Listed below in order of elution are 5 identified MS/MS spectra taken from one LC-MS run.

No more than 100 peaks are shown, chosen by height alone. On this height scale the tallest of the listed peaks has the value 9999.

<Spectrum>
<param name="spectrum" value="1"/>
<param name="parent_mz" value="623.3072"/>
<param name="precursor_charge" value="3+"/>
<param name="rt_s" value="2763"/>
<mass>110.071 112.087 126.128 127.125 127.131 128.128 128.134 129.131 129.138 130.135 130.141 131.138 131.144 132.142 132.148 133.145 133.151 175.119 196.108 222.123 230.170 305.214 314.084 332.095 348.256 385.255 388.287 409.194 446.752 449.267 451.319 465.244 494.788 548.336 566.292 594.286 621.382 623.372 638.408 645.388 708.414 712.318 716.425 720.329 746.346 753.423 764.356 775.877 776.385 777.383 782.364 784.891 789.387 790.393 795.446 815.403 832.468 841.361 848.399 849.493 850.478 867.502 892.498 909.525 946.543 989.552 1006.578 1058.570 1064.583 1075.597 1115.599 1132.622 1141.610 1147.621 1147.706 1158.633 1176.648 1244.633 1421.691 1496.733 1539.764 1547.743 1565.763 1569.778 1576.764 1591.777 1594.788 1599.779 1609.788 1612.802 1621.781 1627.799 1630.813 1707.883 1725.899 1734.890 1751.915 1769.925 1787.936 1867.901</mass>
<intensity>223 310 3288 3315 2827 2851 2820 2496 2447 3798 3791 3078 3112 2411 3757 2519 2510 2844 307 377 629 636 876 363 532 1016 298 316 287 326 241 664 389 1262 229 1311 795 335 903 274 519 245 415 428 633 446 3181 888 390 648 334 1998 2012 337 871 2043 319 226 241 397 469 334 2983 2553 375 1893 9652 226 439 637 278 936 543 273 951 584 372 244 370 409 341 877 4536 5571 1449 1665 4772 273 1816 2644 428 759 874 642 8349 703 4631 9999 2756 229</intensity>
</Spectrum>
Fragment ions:
1006.578 → y9
130.135 → reporter ion
130.141 → reporter ion
132.148 → reporter ion
127.125 → reporter ion
126.128 → reporter ion
764.356 → b4-H3PO4
131.144 → reporter ion
131.138 → reporter ion
892.498 → y8-NH3
128.128 → reporter ion
175.119 → y1
127.131 → reporter ion
128.134 → reporter ion
909.525 → y8
133.145 → reporter ion
133.151 → reporter ion
129.131 → reporter ion
129.138 → reporter ion
132.142 → reporter ion
989.552 → y9-NH3
594.286 → b2
385.255 → y3
638.408 → y5
795.446 → y7-NH3
621.382 → y5-NH3
465.244 → b1
1075.597 → y10-H3PO4
305.214 → cleaved tag
708.414 → y6-NH3
494.788 → y9-H2O²⁺
1176.648 → y11-H3PO4
112.087 → immonium R-NH3
446.752 → y8-NH3²⁺
566.292 → a2
1867.901 → p
Top candidate: [+304.2071]-C[+57.0215]ETS[+79.9663]PPSSPRPLR (0.99)
Precursor mass error: +0.7 ppm

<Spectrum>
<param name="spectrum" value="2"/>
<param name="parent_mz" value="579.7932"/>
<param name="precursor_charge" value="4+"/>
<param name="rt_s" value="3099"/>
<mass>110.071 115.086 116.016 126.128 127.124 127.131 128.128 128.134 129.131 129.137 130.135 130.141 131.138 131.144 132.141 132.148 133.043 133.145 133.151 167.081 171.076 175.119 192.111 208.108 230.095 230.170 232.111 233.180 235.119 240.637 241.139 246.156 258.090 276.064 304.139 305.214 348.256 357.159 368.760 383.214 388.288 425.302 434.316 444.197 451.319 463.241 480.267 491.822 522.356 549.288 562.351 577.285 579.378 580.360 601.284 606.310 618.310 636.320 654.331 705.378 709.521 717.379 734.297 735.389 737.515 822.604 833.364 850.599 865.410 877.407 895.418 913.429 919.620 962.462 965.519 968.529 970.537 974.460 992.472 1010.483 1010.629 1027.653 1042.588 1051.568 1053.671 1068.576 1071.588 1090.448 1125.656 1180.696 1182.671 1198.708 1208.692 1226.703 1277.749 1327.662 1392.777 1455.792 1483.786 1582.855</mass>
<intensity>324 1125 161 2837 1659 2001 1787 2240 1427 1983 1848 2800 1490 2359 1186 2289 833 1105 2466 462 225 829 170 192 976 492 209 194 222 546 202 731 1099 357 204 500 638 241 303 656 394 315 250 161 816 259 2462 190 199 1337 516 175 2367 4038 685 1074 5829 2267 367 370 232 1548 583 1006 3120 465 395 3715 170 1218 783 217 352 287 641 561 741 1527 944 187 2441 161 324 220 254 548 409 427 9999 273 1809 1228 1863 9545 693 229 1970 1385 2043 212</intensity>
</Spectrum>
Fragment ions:
1125.656 → b4
1226.703 → b5
850.599 → b2
737.515 → b1
126.128 → reporter ion
130.141 → reporter ion
133.151 → reporter ion
480.267 → y4
1010.629 → b3
131.144 → reporter ion
132.148 → reporter ion
636.320 → y6-H3PO4
128.134 → reporter ion
1483.786 → b7
127.131 → reporter ion
129.137 → reporter ion
1208.692 → b5-H2O
130.135 → reporter ion
128.128 → reporter ion
127.124 → reporter ion
131.138 → reporter ion
129.131 → reporter ion
1455.792 → a7
549.288 → y5-H3PO4
1198.708 → a5
132.141 → reporter ion
133.145 → reporter ion
258.090 → internal PC[+57.0215]
735.389 → y7-H3PO4
230.095 → internal PC[+57.0215]-CO
992.472 → y9-H3PO4
133.043 → immonium C(cam)
175.119 → y1
895.418 → y8-H3PO4
246.156 → y2
383.214 → y3
734.297 → y6
240.637 → y4²⁺
305.214 → cleaved tag
822.604 → a2
1090.448 → y9
833.364 → y7
276.064 → internal C[+57.0215]D
110.071 → immonium H
463.241 → y4-NH3
357.159 → internal PC[+57.0215]V
709.521 → a1
235.119 → internal PH
1582.855 → b8
241.139 → y4²⁺ 13C
192.111 → y3²⁺
Top candidate: [+304.2071]-K[+304.2071]LC[+57.0215]DTPC[+57.0215]VSS[+79.9663]PHAR (0.98)
Precursor mass error: +1.0 ppm

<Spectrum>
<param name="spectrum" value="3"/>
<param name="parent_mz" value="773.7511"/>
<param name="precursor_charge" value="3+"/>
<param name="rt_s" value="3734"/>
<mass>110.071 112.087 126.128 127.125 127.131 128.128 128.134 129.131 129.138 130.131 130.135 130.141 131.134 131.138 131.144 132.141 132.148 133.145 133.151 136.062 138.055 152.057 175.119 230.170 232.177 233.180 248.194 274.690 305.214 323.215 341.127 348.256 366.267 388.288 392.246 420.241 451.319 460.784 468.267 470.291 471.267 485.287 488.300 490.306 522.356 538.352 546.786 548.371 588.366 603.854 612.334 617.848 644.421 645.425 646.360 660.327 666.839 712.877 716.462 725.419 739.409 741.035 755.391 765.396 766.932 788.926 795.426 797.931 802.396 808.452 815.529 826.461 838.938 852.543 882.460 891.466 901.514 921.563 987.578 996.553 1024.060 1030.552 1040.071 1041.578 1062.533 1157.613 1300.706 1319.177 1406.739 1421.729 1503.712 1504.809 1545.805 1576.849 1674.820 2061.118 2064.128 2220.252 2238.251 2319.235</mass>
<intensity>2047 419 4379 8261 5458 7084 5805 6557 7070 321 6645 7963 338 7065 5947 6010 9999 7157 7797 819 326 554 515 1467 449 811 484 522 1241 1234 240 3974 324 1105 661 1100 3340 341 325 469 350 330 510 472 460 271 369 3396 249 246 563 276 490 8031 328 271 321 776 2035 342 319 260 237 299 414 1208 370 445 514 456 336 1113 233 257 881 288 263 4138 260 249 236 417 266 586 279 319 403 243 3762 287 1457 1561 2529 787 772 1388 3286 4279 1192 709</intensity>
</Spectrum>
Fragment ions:
132.148 → reporter ion
127.125 → reporter ion
645.425 → y3
130.141 → reporter ion
133.151 → reporter ion
133.145 → reporter ion
128.128 → reporter ion
129.138 → reporter ion
131.138 → reporter ion
130.135 → reporter ion
129.131 → reporter ion
132.141 → reporter ion
131.144 → reporter ion
128.134 → reporter ion
127.131 → reporter ion
126.128 → reporter ion
921.563 → b3-H3PO4
1406.739 → b8-H3PO4
548.371 → y2
451.319 → y1
716.462 → y4
305.214 → cleaved tag
323.215 → y3²⁺
788.926 → b10-H3PO4²⁺
420.241 → b1
1576.849 → b10-H3PO4
1674.820 → b10
2319.235 → p
392.246 → a1
274.690 → y2²⁺
802.396 → b9²⁺
1300.706 → y10
131.134 → reporter ion
815.529 → y5
485.287 → y7-H2O²⁺
646.360 → b7-H3PO4²⁺
666.839 → b6²⁺
130.131 → reporter ion
617.848 → b6-H3PO4²⁺
901.514 → y12-H3PO4²⁺
987.578 → y7
852.543 → b2
Top candidate: [+304.2071]-DK[+304.2071]S[+79.9663]PSEGDVAPPK[+304.2071] (0.90) or [+304.2071]-DK[+304.2071]SPS[+79.9663]EGDVAPPK[+304.2071] (0.10)
Same sequence; the site is what is uncertain.
Precursor mass error: -1.1 ppm

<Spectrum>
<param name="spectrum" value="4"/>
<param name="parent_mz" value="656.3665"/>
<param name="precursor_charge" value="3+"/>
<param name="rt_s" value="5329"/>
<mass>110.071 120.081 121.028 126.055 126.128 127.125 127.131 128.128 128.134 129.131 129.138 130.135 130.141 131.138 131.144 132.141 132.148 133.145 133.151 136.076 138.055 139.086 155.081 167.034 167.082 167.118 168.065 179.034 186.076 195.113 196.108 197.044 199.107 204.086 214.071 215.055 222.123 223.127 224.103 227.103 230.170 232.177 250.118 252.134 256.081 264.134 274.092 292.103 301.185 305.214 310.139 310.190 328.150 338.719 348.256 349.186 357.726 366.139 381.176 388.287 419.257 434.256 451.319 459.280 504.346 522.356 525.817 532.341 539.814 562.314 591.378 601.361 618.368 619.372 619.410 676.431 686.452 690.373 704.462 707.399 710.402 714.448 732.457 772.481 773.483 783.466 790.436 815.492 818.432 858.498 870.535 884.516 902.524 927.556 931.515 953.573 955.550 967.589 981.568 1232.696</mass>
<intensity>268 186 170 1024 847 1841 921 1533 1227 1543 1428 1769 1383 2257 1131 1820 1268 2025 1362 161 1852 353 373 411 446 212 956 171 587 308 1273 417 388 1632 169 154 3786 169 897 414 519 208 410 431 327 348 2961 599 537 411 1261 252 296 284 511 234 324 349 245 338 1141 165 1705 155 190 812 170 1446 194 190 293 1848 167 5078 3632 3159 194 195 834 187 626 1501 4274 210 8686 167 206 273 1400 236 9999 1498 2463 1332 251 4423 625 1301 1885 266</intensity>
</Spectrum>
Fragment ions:
870.535 → y6
773.483 → y5
619.372 → b3
732.457 → b4
619.410 → y3
676.431 → y4
902.524 → b6-H3PO4
131.138 → reporter ion
133.145 → reporter ion
601.361 → b3-H2O
127.125 → reporter ion
132.141 → reporter ion
130.135 → reporter ion
451.319 → y1
129.131 → reporter ion
128.128 → reporter ion
714.448 → b4-H2O
532.341 → b2
129.138 → reporter ion
130.141 → reporter ion
133.151 → reporter ion
967.589 → y7
132.148 → reporter ion
128.134 → reporter ion
419.257 → b1
131.144 → reporter ion
127.131 → reporter ion
126.128 → reporter ion
704.462 → a4
522.356 → y2
252.134 → internal PPG
305.214 → cleaved tag
155.081 → internal PG
195.113 → internal PP
591.378 → a3
338.719 → y4²⁺
815.492 → b5-H2O
349.186 → internal PPPG
167.118 → internal PP-CO
504.346 → a2
Top candidate: [+304.2071]-NLSITS[+79.9663]PPPGPAK[+304.2071] (0.99)
Precursor mass error: -0.5 ppm

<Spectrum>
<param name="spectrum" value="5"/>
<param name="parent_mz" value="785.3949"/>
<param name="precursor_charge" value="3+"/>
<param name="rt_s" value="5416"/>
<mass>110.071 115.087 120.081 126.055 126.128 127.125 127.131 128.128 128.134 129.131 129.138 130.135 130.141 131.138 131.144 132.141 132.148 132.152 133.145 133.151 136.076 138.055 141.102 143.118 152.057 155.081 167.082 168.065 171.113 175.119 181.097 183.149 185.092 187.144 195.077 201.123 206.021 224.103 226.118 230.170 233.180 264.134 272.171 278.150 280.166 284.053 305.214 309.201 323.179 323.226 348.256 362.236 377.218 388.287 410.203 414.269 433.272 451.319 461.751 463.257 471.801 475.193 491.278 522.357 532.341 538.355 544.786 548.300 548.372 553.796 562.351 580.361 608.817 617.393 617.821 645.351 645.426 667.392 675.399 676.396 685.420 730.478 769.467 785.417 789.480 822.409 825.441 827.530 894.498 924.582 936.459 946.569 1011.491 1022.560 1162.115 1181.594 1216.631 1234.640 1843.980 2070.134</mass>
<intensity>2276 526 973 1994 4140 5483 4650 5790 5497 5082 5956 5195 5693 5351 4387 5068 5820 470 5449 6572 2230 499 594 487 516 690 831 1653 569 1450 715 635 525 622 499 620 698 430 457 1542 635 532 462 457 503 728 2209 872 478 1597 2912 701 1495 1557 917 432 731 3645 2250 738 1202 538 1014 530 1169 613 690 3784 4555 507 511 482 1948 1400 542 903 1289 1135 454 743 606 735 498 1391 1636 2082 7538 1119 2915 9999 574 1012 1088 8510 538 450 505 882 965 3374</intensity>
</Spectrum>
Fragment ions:
924.582 → y6-H3PO4
1022.560 → y6
825.441 → b6-H3PO4
133.151 → reporter ion
129.138 → reporter ion
132.148 → reporter ion
128.128 → reporter ion
130.141 → reporter ion
128.134 → reporter ion
127.125 → reporter ion
133.145 → reporter ion
131.138 → reporter ion
130.135 → reporter ion
129.131 → reporter ion
132.141 → reporter ion
127.131 → reporter ion
548.372 → y2
131.144 → reporter ion
126.128 → reporter ion
548.300 → b3
451.319 → y1
305.214 → cleaved tag
617.393 → y3-H3PO4
667.392 → y10-H3PO4²⁺
827.530 → y5-H3PO4
491.278 → b2
410.203 → internal PPSQ
645.351 → b4
1234.640 → b10-H3PO4
309.201 → y3-H3PO4²⁺
167.082 → internal PS-H2O
463.257 → y5²⁺
730.478 → y4-H3PO4
362.236 → b1
155.081 → internal GP
475.193 → internal PPLS[+79.9663]
185.092 → internal PS
132.152 → reporter ion
226.118 → internal QP
414.269 → y5-H3PO4²⁺
Top candidate: [+304.2071]-GEGPPT[+79.9663]PPSQPPLS[+79.9663]PK[+304.2071] (0.99)
Precursor mass error: +0.5 ppm

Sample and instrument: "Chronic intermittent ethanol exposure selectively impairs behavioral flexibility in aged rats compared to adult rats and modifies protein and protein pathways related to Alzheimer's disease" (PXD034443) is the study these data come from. Organism(s): Rattus norvegicus. Peptides were generated by digestion with trypsin. MS/MS acquired on Q Exactive HF.